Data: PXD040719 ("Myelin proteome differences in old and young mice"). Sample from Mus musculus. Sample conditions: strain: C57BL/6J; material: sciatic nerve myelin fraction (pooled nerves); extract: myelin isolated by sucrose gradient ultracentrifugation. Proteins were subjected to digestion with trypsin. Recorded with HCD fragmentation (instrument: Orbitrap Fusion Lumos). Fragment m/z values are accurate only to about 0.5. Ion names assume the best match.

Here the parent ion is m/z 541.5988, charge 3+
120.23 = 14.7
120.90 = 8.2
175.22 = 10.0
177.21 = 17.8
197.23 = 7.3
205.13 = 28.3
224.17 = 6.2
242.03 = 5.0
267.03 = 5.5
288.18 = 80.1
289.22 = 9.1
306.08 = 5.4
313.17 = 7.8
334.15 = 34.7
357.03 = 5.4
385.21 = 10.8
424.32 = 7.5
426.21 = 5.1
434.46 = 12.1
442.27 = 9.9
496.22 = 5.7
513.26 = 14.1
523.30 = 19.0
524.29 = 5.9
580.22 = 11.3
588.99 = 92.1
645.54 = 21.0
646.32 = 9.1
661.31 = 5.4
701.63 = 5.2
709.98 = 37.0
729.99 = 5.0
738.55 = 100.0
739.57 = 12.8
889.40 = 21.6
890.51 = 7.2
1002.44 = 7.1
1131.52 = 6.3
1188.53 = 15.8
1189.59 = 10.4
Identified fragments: {"175.22": "y1 +R", "288.18": "y2 +L", "661.31": "y5 +EED", "588.99": "y9 2+", "645.54": "y10 2+ +I", "709.98": "y11 2+ +E", "738.55": "y12 2+ +G", "205.13": "b2 +FG", "334.15": "b3 +E", "224.17": "b4 2+ +I", "424.32": "b7 2+ +PFR", "385.21": "y3-H2O", "177.21": "a2", "306.08": "a3", "580.22": "y9-H2O 2+ or y9-NH3 2+", "120.23": "imm F"}
Ranking: {"FGEIPFRDEEDLR": 0.99}
Elemental formula: C72H107N19O24 | Theoretical neutral mass: 1621.7736 Da | Precursor error: +0.6 ppm | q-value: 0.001 | From protein: Dual specificity protein phosphatase 15 (Dusp15, Q8R4V2) | Observed mass: 1621.775 Da | Stretches of unproven order: P5-R7, E9-D11